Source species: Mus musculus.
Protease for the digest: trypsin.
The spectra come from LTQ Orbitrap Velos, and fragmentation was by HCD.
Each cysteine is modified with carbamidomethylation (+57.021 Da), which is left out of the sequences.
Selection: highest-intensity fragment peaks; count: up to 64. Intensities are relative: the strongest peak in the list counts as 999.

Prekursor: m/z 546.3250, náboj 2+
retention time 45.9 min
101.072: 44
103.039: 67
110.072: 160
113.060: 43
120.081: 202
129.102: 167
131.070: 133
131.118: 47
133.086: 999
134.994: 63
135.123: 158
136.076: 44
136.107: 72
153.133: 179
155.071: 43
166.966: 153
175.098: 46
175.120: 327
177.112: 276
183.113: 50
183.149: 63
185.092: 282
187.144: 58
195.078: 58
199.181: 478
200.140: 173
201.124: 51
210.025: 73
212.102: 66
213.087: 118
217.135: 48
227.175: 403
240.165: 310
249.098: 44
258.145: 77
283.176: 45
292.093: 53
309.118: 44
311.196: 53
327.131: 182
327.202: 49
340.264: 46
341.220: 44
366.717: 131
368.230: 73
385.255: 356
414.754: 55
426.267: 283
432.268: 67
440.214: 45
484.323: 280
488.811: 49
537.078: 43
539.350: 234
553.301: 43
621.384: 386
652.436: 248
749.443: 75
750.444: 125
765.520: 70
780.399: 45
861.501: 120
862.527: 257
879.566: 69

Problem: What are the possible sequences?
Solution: DPNLLLSVSK(+6) (confidence 99%)

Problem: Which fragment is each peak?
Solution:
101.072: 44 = unknown
103.039: 67 = unknown
110.072: 160 = unknown
113.060: 43 = unknown
120.081: 202 = unknown
129.102: 167 = unknown
131.070: 133 = unknown
131.118: 47 = unknown
133.086: 999 = unknown
134.994: 63 = unknown
135.123: 158 = y1-H2O+
136.076: 44 = unknown
136.107: 72 = y1-NH3+
153.133: 179 = y1+
155.071: 43 = unknown
166.966: 153 = unknown
175.098: 46 = unknown
175.120: 327 = unknown
177.112: 276 = unknown
183.113: 50 = unknown
183.149: 63 = unknown
185.092: 282 = a2+
187.144: 58 = unknown
195.078: 58 = b2-H2O+
199.181: 478 = unknown
200.140: 173 = unknown
201.124: 51 = unknown
210.025: 73 = unknown
212.102: 66 = unknown
213.087: 118 = b2+
217.135: 48 = unknown
227.175: 403 = unknown
240.165: 310 = y2+
249.098: 44 = unknown
258.145: 77 = unknown
283.176: 45 = unknown
292.093: 53 = unknown
309.118: 44 = b3-H2O+
311.196: 53 = unknown
327.131: 182 = b3+
327.202: 49 = unknown
340.264: 46 = unknown
341.220: 44 = internal NLL
366.717: 131 = unknown
368.230: 73 = unknown
385.255: 356 = unknown
414.754: 55 = unknown
426.267: 283 = y4+
432.268: 67 = unknown
440.214: 45 = b4+
484.323: 280 = unknown
488.811: 49 = y9++
537.078: 43 = unknown
539.350: 234 = y5+
553.301: 43 = b5+
621.384: 386 = unknown
652.436: 248 = y6+
749.443: 75 = unknown
750.444: 125 = unknown
765.520: 70 = y7+
780.399: 45 = unknown
861.501: 120 = unknown
862.527: 257 = y8-NH3+
879.566: 69 = y8+